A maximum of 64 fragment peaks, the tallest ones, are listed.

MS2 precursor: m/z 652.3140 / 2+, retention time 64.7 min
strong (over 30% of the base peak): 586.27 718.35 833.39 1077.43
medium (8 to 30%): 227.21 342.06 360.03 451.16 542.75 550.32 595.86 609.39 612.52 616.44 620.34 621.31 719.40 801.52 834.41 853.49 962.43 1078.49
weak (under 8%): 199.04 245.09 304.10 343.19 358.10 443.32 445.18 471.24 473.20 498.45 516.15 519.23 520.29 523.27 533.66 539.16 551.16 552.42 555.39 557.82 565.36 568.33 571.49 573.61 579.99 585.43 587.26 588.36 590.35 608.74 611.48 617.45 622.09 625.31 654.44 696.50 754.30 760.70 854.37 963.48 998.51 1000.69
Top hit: LLDEDPAVM[Oxidation]ER (confidence 99%)
Mods: oxidation on M9 | Calculated monoisotopic mass: 1302.6126 Da | Error: +0.7 ppm | Backbone bonds with an ion: 9 of 10 | Observed mass: 1302.613 Da | Residues the ladder does not order: E10-R11
Fragment assignments: 227.21 = b2, 304.10 = y2, 342.06 = b3, 360.03 = y6++, 443.32 = a4, 451.16 = y3, 471.24 = b4, 550.32 = y4, 551.16 = y4 iso1, 568.33 = b5-H2O, 586.27 = b5, 587.26 = b5 iso1, 595.86 = y10++, 621.31 = y5, 718.35 = y6, 719.40 = y6 iso1, 754.30 = b7, 833.39 = y7, 834.41 = y7 iso1, 853.49 = b8, 854.37 = b8 iso1, 962.43 = y8, 963.48 = y8 iso1, 1077.43 = y9, 1078.49 = y9 iso1

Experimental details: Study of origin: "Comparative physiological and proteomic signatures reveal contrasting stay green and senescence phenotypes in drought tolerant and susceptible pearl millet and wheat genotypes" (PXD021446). The study's record names Triticum aestivum and [Pennisetum] glaucum subsp. monodii. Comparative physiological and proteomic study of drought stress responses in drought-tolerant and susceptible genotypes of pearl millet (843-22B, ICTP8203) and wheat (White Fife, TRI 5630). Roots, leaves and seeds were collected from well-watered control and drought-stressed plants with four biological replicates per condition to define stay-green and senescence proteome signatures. Experimental condition: extract: total protein, SDS-PAGE pre-fractionated, in-gel tryptic digest. Digestion enzyme: trypsin. Acquisition: CID on LTQ Orbitrap Elite. Fragment masses are of low resolution, good to about 0.5 m/z.